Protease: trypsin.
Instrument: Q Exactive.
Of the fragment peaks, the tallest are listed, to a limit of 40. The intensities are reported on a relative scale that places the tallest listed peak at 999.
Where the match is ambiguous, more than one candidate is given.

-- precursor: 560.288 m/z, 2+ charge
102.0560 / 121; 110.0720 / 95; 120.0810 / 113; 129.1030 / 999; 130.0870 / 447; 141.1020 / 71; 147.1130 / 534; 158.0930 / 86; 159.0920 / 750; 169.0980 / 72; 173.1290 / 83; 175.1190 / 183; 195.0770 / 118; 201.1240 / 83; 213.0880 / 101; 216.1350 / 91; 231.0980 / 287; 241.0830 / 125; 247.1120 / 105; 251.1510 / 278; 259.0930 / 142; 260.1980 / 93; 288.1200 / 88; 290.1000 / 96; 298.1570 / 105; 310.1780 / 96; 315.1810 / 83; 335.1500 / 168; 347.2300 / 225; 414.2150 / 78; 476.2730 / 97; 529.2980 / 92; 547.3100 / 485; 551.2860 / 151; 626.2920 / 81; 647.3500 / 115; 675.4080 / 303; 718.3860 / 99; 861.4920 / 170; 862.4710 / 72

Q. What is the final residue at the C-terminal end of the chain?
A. Lysine, symbol K.

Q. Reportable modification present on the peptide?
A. No modifications to list.

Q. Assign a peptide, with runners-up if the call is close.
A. EEWKAESLK
How sure: 0.99

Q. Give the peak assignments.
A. 102.0560 -> a1, 129.1030 -> y1-18, 130.0870 -> y1-17, 147.1130 -> y1, 159.0920 -> immonium W, 173.1290 -> internal-SL-28, 201.1240 -> internal-SL, 231.0980 -> a2, 241.0830 -> b2-18, 259.0930 -> b2, 260.1980 -> y2, 288.1200 -> internal-AES, 315.1810 -> internal-WK, 347.2300 -> y3, 476.2730 -> y4, 529.2980 -> y5-18, 547.3100 -> y5, 551.2860 -> parent-18^2, 626.2920 -> b5-18, 675.4080 -> y6, 861.4920 -> y7

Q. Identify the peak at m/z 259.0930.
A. The signal at m/z 259.0930 is annotated b2: the first 2 residues (EE), charge 1+.